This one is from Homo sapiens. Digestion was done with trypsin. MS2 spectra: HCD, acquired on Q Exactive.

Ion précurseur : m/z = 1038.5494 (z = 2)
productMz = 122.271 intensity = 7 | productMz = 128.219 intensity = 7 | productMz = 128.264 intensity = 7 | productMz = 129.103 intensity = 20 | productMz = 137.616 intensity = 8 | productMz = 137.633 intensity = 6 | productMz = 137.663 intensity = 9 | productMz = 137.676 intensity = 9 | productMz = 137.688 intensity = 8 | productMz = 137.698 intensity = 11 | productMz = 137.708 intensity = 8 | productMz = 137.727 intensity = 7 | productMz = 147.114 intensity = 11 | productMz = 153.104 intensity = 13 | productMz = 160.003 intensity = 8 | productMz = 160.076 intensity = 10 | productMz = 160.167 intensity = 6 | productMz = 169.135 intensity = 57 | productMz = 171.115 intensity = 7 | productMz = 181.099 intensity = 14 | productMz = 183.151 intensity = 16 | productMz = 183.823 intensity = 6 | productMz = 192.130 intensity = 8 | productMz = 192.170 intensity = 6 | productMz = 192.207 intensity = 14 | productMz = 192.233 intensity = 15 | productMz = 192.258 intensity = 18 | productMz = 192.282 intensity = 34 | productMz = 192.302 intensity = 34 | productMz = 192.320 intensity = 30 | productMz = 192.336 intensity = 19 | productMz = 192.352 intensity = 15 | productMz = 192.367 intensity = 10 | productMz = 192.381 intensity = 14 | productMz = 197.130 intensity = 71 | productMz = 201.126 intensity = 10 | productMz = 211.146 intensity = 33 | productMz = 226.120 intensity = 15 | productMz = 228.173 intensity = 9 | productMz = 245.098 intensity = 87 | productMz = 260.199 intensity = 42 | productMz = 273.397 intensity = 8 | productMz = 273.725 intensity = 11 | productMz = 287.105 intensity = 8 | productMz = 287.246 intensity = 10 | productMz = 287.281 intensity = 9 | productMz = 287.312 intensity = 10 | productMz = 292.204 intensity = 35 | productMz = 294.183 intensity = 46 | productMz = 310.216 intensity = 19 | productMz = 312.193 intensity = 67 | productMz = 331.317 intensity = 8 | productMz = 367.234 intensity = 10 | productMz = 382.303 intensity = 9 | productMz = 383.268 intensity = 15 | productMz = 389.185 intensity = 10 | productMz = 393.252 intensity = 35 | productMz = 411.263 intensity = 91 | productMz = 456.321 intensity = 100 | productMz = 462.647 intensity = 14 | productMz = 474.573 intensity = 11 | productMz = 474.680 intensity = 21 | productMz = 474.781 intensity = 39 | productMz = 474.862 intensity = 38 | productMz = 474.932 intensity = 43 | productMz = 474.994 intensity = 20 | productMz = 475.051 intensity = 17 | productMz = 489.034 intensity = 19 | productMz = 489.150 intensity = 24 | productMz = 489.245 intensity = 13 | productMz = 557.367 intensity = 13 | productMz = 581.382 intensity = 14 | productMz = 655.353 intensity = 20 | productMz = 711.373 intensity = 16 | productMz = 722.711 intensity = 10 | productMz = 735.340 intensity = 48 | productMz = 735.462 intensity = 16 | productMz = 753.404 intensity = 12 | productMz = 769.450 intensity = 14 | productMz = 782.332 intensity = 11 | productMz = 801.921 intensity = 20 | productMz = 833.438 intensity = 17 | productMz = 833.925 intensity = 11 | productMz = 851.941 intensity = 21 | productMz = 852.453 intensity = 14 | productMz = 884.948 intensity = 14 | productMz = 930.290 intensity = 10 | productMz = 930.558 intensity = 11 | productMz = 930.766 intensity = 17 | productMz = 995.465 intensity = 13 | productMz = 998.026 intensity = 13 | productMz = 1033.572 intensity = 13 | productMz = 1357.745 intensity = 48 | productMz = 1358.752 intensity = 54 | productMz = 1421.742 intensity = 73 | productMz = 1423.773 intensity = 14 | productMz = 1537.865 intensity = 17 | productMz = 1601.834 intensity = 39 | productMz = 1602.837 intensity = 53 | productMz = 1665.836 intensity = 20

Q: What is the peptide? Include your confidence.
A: VPITPM(ox)PQYSIM(ox)ETPVLK 99%

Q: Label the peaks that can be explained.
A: y4 456.32, b4 411.26, y12 1421.74, b2 197.13, int(PIT) 312.19, a2 169.14, y12-64 13C 1358.75, y14-64 13C 1602.84, y12-64 1357.75, int(PIT-18) 294.18, y2 260.20, y14-64 1601.83, b4-18 393.25, b3-18 292.20, b6 655.35, y1-18 129.10, y14 1665.84, b3 310.22, y12(2+) 711.37, a4 383.27, y7-64 769.45, y5 557.37, y9 1033.57, y1 147.11, int(PQY) 389.19

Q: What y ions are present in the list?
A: y1, y2, y4, y5, y9, y12 and y14.

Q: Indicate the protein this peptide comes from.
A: Structure-specific endonuclease subunit SLX4 (SLX4, Q8IY92), residues 1558 to 1575.

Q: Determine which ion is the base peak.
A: Ion: y4. m/z: 456.321. Corresponds to the last 4 residues (PVLK), charge 1+.